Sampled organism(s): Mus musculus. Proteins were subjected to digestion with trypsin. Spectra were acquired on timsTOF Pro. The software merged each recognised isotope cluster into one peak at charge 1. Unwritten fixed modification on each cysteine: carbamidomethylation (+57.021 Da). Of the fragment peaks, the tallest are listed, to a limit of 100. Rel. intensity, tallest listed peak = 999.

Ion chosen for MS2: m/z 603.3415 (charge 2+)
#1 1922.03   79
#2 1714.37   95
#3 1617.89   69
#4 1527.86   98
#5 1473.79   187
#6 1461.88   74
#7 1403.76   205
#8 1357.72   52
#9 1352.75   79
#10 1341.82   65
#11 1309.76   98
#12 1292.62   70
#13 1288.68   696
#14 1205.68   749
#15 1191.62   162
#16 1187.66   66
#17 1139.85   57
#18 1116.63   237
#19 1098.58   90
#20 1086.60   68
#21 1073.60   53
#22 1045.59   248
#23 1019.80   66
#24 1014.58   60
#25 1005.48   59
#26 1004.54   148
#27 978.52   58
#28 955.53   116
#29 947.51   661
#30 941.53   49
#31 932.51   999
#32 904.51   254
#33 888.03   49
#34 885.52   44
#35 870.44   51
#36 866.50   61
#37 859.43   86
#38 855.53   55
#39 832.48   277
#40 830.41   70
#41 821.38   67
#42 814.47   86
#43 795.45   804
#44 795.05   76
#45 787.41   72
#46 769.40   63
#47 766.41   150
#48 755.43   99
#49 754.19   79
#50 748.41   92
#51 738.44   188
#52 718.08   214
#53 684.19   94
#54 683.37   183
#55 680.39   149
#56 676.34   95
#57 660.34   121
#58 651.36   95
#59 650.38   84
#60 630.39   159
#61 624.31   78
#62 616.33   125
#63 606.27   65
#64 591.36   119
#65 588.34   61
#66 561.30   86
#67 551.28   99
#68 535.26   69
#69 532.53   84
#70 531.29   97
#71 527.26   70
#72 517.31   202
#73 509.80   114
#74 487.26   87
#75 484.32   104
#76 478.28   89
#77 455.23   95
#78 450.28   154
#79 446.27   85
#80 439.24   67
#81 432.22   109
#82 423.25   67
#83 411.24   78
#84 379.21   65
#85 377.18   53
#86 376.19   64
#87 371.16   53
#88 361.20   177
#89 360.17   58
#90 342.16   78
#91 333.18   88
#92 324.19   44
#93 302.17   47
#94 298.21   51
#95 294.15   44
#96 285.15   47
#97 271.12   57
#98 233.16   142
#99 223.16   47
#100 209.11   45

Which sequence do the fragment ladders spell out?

For precursor m/z 603.3415 and charge 2+: neutral mass 1204.668 Da.

Starting from a proton (1.007), the b series reads from the N-terminus:
b? 379.21: +378.20 = residues not identified by this step
b? 478.28: +99.07 = V
b? 591.36: +113.08 = L/I
b? 738.44: +147.08 = F
b? 795.45: +57.01 = G
b? 932.51: +137.06 = H
b? 1045.59: +113.08 = L/I
b? 1116.63: +71.04 = A
Delta (MH+ - H2O - last b): 71.04 = A

The steps fix {378.20}VLFGHLAA, where a mass stands for residues that they leave open. Read L as L or I.

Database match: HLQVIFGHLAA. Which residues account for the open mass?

The gap of 378.20 is HLQ, calculated 378.202.
Whole peptide: calculated 1204.672 Da, measured 1204.668.

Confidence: near certain, 99%
Assigned peaks: 932.51: b(8), 795.45: b(7), 1205.68: prec, 904.51: a(8), 1045.59: b(9), 1116.63: b(10), 738.44: b(6), 361.20: b(3)-H2O, 450.28: a(4), 591.36: b(5), 955.53: y(9), 478.28: b(4), 411.24: y(4), 379.21: b(3), 223.16: a(2)